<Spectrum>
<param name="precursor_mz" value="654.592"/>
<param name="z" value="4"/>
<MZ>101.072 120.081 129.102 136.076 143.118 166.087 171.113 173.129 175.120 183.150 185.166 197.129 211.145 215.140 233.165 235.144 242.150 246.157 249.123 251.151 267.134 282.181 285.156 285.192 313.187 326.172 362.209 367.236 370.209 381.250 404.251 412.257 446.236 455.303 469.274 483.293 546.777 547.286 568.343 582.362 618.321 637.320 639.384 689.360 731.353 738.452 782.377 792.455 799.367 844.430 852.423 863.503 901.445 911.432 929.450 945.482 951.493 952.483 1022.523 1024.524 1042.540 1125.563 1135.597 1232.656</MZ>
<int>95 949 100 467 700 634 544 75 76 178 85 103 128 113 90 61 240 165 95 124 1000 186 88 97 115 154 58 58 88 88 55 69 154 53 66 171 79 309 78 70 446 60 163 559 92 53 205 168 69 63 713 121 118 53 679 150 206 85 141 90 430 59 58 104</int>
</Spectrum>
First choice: AVAAGIVGVQVDGMDPLAVYAATAEAR - 99%
Molecular formula: C114H187N31O37S
Cleavages seen: 18 of 26
From protein: Pyruvate dehydrogenase E1 component subunit alpha (pdhA, P21881)
Location: 226-252
Protein's organism: Bacillus subtilis
Precursor neutral mass: 2614.339 Da
Stretches of unproven order: A1-V2, Q10-D15, P16-L17, A24-E25
Peak labels:
175.120: y1 +R
246.157: y2 +A
446.236: y4 +AE
547.286: y5 +T
618.321: y6 +A
689.360: y7 +A
852.423: y8 +Y
951.493: y9 +V
1022.523: y10 +A
1232.656: y12 +PL
171.113: b2 +AV
242.150: b3 +A
313.187: b4 +A
370.209: b5 +G
483.293: b6 +I
582.362: b7 +V
639.384: b8 +G
738.452: b9 +V
731.353: y14-17^2
143.118: a2
285.192: a4
183.150: int PL-28
211.145: int PL
282.181: int PLA
285.156: int GVQ
326.172: int DPL
381.250: int PLAV
101.072: immonium Q
136.076: immonium Y

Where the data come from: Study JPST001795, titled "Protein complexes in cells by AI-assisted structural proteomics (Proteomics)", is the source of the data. Material from Bacillus subtilis subsp. subtilis str. 168 was analysed. The sample: strain: 168. Enzyme: trypsin. The experiment used Q Exactive as its mass spectrometer.